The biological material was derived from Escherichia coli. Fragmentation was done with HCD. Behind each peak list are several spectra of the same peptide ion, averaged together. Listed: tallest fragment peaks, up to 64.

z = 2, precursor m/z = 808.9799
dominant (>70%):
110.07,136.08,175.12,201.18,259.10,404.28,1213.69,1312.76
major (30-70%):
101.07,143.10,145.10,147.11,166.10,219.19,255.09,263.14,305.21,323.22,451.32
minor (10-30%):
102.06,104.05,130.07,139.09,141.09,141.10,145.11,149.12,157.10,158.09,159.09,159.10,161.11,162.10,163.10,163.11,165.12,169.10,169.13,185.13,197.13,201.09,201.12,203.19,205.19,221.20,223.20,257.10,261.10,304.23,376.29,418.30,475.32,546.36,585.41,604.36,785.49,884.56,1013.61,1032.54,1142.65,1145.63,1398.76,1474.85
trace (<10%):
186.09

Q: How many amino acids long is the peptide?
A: 12 residues.

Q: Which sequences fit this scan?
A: [iTRAQ8plex]-VAEEVAELLLAR
Confidence: almost certain, 99%

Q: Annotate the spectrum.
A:
102.06,immonium E
158.09,y1-NH3
175.12,y1
305.21,whole tag
376.29,a1
404.28,b1
475.32,b2
585.41,y5
604.36,b3
785.49,y7
884.56,y8
1013.61,y9
1032.54,b7
1142.65,y10
1145.63,b8
1213.69,y11

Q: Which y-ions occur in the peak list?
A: y1, y5, y7, y8, y9, y10 and y11.

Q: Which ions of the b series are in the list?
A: b1, b2, b3, b7 and b8.

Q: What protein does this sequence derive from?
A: Dihydroneopterin aldolase (folB, P0AC16), residues 75 to 86.